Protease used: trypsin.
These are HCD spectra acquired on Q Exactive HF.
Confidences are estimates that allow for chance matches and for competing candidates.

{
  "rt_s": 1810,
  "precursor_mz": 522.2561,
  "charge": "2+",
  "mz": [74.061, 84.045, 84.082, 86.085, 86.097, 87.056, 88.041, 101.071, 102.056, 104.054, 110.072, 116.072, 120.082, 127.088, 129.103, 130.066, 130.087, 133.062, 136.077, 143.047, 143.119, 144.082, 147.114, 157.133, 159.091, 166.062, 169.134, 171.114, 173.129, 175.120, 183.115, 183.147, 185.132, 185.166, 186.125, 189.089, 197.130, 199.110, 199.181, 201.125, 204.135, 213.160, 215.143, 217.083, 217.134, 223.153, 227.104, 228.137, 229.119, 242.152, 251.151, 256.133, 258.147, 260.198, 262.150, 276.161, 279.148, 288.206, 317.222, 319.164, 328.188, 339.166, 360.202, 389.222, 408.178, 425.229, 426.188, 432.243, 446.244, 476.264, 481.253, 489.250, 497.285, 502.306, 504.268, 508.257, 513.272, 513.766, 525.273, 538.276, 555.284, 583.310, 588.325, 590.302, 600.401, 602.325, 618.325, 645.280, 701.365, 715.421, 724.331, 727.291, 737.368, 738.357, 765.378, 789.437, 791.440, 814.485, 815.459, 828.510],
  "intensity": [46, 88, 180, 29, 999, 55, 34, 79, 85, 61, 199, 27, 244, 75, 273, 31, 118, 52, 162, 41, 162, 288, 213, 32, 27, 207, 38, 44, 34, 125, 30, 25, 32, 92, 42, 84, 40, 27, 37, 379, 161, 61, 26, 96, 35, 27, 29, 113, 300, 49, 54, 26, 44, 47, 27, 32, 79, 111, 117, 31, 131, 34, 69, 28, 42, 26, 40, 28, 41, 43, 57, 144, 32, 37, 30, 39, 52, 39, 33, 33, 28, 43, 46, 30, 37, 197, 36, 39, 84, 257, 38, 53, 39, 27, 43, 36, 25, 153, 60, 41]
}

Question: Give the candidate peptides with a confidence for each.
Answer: [Formyl]-HLM[Oxidation]WDLGK
Match confidence: 90%
Next best: none close

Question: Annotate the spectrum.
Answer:
y1 147.114
y2 204.135
y3 317.222
y4 432.243
y5 618.325
y6 765.378
b1 166.062
b2 279.148
b3 426.188
b5 727.291
y1-H2O 129.103
y1-NH3 130.087
y2-H2O 186.125
y6-CH4SO 701.365
b3-H2O 408.178
a2 251.151
K-NH3 immonium 84.082
L/I immonium 86.097
D immonium 88.041
M immonium 104.054
H immonium 110.072
W immonium 159.091

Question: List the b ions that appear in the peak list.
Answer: b1, b2, b3 and b5.